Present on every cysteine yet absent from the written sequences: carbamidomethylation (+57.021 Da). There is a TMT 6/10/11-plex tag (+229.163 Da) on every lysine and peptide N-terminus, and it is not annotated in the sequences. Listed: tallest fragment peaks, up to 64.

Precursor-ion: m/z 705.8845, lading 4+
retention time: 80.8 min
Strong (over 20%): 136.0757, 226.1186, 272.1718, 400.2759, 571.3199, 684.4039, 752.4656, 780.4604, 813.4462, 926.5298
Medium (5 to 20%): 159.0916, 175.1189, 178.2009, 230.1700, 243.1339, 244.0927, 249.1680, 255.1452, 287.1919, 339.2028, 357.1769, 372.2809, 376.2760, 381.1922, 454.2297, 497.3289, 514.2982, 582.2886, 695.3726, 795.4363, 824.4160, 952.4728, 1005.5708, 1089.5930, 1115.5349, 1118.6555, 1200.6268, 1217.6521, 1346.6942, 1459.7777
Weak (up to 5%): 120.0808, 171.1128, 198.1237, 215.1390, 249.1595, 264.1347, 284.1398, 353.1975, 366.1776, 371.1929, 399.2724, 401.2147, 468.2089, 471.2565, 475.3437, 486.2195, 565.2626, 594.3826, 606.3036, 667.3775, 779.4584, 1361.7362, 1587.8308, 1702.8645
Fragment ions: 400.2759 [b2], 780.4604 [b5], 571.3199 [y5], 272.1718 [y2], 752.4656 [a5], 813.4462 [y7], 684.4039 [y6], 226.1186 [int PQ], 136.0757 [imm(Y)], 926.5298 [y8], 1089.5930 [y9], 372.2809 [a2], 255.1452 [y2-NH3], 582.2886 [int PQLN[Deamidated]Q], 497.3289 [b3], 339.2028 [int PQL], 243.1339 [int LE], 1005.5708 [b7], 1217.6521 [y10], 175.1189 [y1], 381.1922 [int PPW], 357.1769 [int QLN[Deamidated]], 1118.6555 [b8], 287.1919 [b1], 695.3726 [int PQLN[Deamidated]QL], 244.0927 [int N[Deamidated]Q], 514.2982 [y4], 1346.6942 [y11], 454.2297 [int PQLN[Deamidated]], 1459.7777 [y12], 795.4363 [y7-H2O], 1200.6268 [y10-NH3], 159.0916 [imm(W)], 230.1700 [intact tag], 215.1390 [int LE-CO], 1702.8645 [y14], 371.1929 [int QLE], 401.2147 [y3], 284.1398 [int PW], 606.3036 [int PPWPQ], 1587.8308 [y13], 198.1237 [int PQ-CO], 594.3826 [b4], 486.2195 [int N[Deamidated]QLE], 1361.7362 [b10], 667.3775 [y6-NH3], 171.1128 [int IG]
Shortlist:
1. GLPPWPQLN[Deamidated]QLEQYLEIGLEPR - 90%
2. GLPPWPQLNQ[Deamidated]LEQYLEIGLEPR - 5%
The site of the modification is ambiguous.
Mods: deamidation on N9; Molecular formula: C128[13C]4H203N30[15N]O37; Monoisotopic mass: 2819.5061 Da; Precursor error: +1.0 ppm; Order not fixed by the main ion series: P6-Q7

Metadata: The sample was taken from Mus musculus. Conditions of this sample: run type: fraction series; material: liver; genotype: Hlcs floxed; time: 24 h fasted; tmt mix: eGFP-injected control and iCre-injected Hlcs liver knockout; fraction: 7. The protease used was trypsin. Instrument: Orbitrap Fusion Lumos, HCD.